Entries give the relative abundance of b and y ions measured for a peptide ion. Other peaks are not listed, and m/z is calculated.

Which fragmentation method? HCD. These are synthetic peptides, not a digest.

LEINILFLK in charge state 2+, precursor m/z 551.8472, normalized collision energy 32
147.113	18	y_1+
243.134	99	b_2+
260.197	15	y_2+
356.218	4	b_3+
374.242	5	y_6++
407.265	28	y_3+
430.784	3	y_7++
470.261	8	b_4+
520.349	27	y_4+
583.345	5	b_5+
633.433	16	y_5+
747.476	51	y_6+
860.560	100	y_7+
989.603	30	y_8+

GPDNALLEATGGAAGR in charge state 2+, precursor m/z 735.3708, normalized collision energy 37
155.081	11	b_2+
175.119	13	y_1+
232.140	5	y_2+
270.108	17	b_3+
303.178	6	y_3+
374.215	3	y_4+
384.151	9	b_4+
431.236	6	y_5+
455.188	14	b_5+
488.258	21	y_6+
568.273	4	b_6+
589.305	27	y_7+
660.342	58	y_8+
681.357	1	b_7+
789.385	79	y_9+
902.469	100	y_10+
1015.553	54	y_11+
1086.590	16	y_12+
1200.633	8	y_13+
1315.660	8	y_14+

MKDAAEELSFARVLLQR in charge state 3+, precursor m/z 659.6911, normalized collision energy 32
175.119	6	y_1+
260.143	8	b_2+
303.178	1	y_2+
375.170	6	b_3+
416.262	1	y_3+
446.207	2	b_4+
501.814	1	y_8++
517.244	1	b_5+
529.346	1	y_4+
545.330	2	y_9++
601.872	6	y_10++
628.414	1	y_5+
666.393	8	y_11++
730.915	13	y_12++
766.433	21	y_13++
801.952	30	y_14++
859.465	100	y_15++
923.513	10	y_16++
975.445	1	b_9+

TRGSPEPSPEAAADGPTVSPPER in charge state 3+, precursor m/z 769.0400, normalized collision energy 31
175.119	10	y_1+
249.637	10	y_4++
258.156	3	b_2+
401.214	7	y_3+
402.210	13	b_4+
406.698	4	b_8++
441.738	19	y_8++
455.225	5	b_9++
498.267	76	y_4+
499.262	19	b_5+
519.746	20	b_10++
555.265	40	b_11++
585.299	100	y_5+
590.783	19	b_12++
626.302	4	b_13++
628.305	73	b_6+
683.815	4	b_14++
684.367	27	y_6+
712.326	5	b_15++
725.358	5	b_7+
747.365	8	y_15++
760.852	3	b_16++
785.415	22	y_7+
812.390	73	b_8+
882.468	52	y_8+
939.489	67	y_9+
1038.485	22	b_10+
1054.516	56	y_10+
1109.522	17	b_11+
1125.553	28	y_11+
1180.559	18	b_12+
1196.591	14	y_12+
1251.596	14	b_13+
1267.628	4	y_13+
1366.623	20	b_14+
1423.645	23	b_15+
1493.723	3	y_15+

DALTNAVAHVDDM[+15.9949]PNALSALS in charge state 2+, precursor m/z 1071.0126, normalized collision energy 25
187.071	1	b_2+
219.134	6	y_2+
290.171	1	y_3+
300.155	3	b_3+
377.203	6	y_4+
401.203	3	b_4+
490.287	3	y_5+
515.246	1	b_5+
561.324	1	y_6+
586.283	4	b_6+
611.789	1	b_12++
733.833	2	b_14++
756.389	2	b_8+
772.420	12	y_8+
790.854	20	b_15++
826.373	100	b_16++
882.915	30	b_17++
893.448	3	b_9+
919.455	1	y_9+
921.439	1	y_18++
926.431	13	b_18++
961.949	11	b_19++
992.516	5	b_10+
1018.491	8	b_20++
1107.543	5	b_11+
1222.570	4	b_12+
1369.605	17	b_13+
1385.637	1	y_13+

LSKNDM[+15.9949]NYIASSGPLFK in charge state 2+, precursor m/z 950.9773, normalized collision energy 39
147.113	43	y_1+
201.123	10	b_2+
294.181	100	y_2+
407.265	9	y_3+
443.261	15	b_4+
504.318	53	y_4+
548.261	3	b_9++
558.288	9	b_5+
561.340	41	y_5+
648.372	33	y_6+
705.324	3	b_6+
735.404	44	y_7+
806.441	49	y_8+
819.367	7	b_7+
919.525	20	y_9+
982.430	7	b_8+
1082.588	14	y_10+
1095.514	3	b_9+
1196.631	7	y_11+

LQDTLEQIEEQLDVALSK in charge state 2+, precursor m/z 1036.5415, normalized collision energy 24
147.113	9	y_1+
234.145	60	y_2+
242.150	46	b_2+
347.229	48	y_3+
357.177	32	b_3+
418.266	100	y_4+
458.225	38	b_4+
517.334	26	y_5+
571.309	35	b_5+
632.361	36	y_6+
686.870	1	y_12++
700.351	42	b_6+
745.445	23	y_7+
751.391	1	y_13++
807.933	1	y_14++
828.410	36	b_7+
858.457	2	y_15++
873.504	24	y_8+
915.970	3	y_16++
941.494	35	b_8+
980.000	3	y_17++
1002.547	34	y_9+
1070.536	12	b_9+
1131.589	85	y_10+
1199.579	7	b_10+
1244.673	43	y_11+
1327.638	6	b_11+
1372.732	35	y_12+
1440.722	6	b_12+
1501.774	41	y_13+
1555.749	5	b_13+
1614.859	10	y_14+
1654.817	7	b_14+
1715.906	6	y_15+
1725.854	5	b_15+
1830.933	11	y_16+
1838.938	3	b_16+
1925.970	1	b_17+

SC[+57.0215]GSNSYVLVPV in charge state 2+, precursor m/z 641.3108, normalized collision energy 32
215.139	100	y_2+
314.207	2	y_3+
506.166	1	b_5+
756.262	3	b_7+
855.330	5	b_8+
968.414	3	b_9+
1067.483	2	b_10+

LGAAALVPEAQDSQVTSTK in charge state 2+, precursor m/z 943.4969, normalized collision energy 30
171.113	1	b_2+
242.150	3	b_3+
313.187	5	b_4+
335.193	1	y_3+
384.224	22	b_5+
436.240	2	y_4+
497.308	23	b_6+
535.309	2	y_5+
596.377	13	b_7+
645.812	6	y_12++
663.367	1	y_6+
695.346	2	y_13++
750.399	6	y_7+
865.426	2	y_8+
993.485	2	y_9+
1064.522	5	y_10+
1193.564	1	y_11+
1290.617	100	y_12+
1389.686	12	y_13+
1502.770	5	y_14+
1573.807	1	y_15+

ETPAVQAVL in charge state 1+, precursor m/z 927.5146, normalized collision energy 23
231.170	1	y_2+
399.187	5	b_4+
430.266	19	y_4+
498.256	19	b_5+
529.334	4	y_5+
626.314	18	b_6+
697.352	28	b_7+
697.424	36	y_7+
796.420	100	b_8+
798.472	1	y_8+

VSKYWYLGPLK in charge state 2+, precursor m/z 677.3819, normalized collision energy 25
147.113	12	y_1+
187.108	9	b_2+
315.203	24	b_3+
357.250	13	y_3+
414.271	38	y_4+
478.266	36	b_4+
520.284	1	y_8++
527.355	19	y_5+
547.787	2	b_9++
584.332	97	y_9++
604.329	1	b_10++
627.848	83	y_10++
664.345	13	b_5+
690.419	40	y_6+
827.409	6	b_6+
876.498	76	y_7+
940.493	11	b_7+
997.514	6	b_8+
1039.561	100	y_8+
1094.567	1	b_9+
1167.656	13	y_9+
1207.651	7	b_10+
1254.688	6	y_10+

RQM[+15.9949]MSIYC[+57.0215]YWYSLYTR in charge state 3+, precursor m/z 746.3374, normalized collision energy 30
175.119	18	y_1+
276.167	7	y_2+
439.230	17	y_3+
463.715	5	b_7++
552.314	14	y_4+
639.346	71	y_5+
650.275	20	b_5+
718.301	6	b_10++
763.359	50	b_6+
802.409	100	y_6+
926.422	30	b_7+
988.489	63	y_7+
1086.453	20	b_8+
1151.552	39	y_8+
1249.516	41	b_9+
1311.583	17	y_9+

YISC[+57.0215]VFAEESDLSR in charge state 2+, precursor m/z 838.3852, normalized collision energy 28
175.119	4	y_1+
262.151	5	y_2+
277.155	25	b_2+
364.187	8	b_3+
375.235	10	y_3+
490.262	4	y_4+
524.217	5	b_4+
527.246	1	y_9++
576.780	1	y_10++
577.294	13	y_5+
623.286	5	b_5+
656.796	1	y_11++
700.312	3	y_12++
706.337	18	y_6+
756.854	1	y_13++
770.354	2	b_6+
835.379	29	y_7+
841.391	1	b_7+
906.416	50	y_8+
970.434	1	b_8+
1053.485	100	y_9+
1152.553	28	y_10+
1312.584	15	y_11+
1399.616	65	y_12+
1512.700	1	y_13+